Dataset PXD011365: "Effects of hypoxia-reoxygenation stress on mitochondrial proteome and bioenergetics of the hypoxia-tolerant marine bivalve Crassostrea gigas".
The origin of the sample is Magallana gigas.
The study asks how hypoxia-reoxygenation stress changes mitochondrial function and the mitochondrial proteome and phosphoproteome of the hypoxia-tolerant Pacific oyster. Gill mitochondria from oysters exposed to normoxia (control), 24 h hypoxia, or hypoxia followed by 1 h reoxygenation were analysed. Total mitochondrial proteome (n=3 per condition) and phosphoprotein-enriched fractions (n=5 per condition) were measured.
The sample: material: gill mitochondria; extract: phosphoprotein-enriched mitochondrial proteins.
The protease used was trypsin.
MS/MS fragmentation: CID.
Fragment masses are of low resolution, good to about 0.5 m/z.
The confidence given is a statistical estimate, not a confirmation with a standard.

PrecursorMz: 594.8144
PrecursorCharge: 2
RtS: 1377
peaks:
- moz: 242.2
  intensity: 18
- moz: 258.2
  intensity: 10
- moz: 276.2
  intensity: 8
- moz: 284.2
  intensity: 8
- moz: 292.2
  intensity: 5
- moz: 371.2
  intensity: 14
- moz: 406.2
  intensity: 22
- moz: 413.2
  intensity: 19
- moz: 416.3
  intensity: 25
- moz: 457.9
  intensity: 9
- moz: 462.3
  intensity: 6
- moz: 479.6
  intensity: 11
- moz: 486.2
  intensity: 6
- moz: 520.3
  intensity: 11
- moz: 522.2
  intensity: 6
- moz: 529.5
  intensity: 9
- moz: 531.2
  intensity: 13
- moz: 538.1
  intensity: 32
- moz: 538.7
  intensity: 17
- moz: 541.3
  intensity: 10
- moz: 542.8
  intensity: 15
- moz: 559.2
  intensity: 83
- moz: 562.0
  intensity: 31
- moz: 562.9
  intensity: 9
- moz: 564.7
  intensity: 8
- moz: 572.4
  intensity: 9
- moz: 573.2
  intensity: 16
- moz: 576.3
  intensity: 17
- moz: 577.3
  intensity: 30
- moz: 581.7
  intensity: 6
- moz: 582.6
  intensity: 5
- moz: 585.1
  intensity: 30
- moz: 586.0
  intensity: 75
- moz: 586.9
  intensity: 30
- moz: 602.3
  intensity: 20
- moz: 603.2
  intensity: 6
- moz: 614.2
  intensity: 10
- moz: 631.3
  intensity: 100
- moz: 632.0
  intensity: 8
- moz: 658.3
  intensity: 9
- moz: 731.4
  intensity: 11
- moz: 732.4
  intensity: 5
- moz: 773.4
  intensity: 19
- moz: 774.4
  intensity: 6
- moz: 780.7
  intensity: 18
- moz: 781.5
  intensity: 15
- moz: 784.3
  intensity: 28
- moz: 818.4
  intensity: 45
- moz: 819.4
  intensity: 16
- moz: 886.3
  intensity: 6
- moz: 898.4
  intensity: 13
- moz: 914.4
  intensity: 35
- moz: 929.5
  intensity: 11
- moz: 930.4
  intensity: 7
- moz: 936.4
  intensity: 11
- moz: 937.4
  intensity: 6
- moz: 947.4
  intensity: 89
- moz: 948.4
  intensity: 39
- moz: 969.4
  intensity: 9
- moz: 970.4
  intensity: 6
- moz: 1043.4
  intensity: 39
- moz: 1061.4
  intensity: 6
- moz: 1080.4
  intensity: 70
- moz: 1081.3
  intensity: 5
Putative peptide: LKESEADLQR - 99%
PTMs: none
Calculated monoisotopic mass: 1187.6146 Da
Precursor mass error: -0.3 ppm
Matched intensity: 35%
Cleavages seen: 8 of 9
Precursor neutral mass: 1187.614 Da
Order not shown by the fragments: Q9-R10
Explained peaks: b2 242.2; b3 371.2; y3 416.3; y4 531.2; y9++ 538.1; precursor-H2O++ 586.0; y5 602.3; y5 isotope 603.2; b6 658.3; y6 731.4; y6 isotope 732.4; b7 773.4; b7 isotope 774.4; y7 818.4; y7 isotope 819.4; b8 886.3; y8 947.4; y8 isotope 948.4